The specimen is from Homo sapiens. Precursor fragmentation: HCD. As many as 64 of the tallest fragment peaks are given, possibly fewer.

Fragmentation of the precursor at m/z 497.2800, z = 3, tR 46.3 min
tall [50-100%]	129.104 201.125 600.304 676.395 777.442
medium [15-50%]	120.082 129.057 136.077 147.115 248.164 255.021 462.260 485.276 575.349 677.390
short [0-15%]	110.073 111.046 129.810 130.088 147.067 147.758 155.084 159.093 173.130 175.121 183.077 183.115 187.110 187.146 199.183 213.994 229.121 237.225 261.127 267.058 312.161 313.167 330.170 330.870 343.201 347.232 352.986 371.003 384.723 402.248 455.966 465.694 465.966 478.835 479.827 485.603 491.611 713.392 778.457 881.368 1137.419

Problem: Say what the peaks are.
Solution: 147.115 y1; 248.164 y2; 347.232 y3; 462.260 y4; 575.349 y5; 676.395 y6; 777.442 y7; 201.125 b2; 713.392 b6; 129.104 y1-H2O; 130.088 y1-NH3; 183.115 b2-H2O; 173.130 a2; 491.611 parent-NH3+++; 229.121 int(DL); 312.161 int(DLT-H2O); 330.170 int(DLT)

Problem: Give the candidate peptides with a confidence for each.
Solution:
- LSRQDLTTLDVTK: 0.99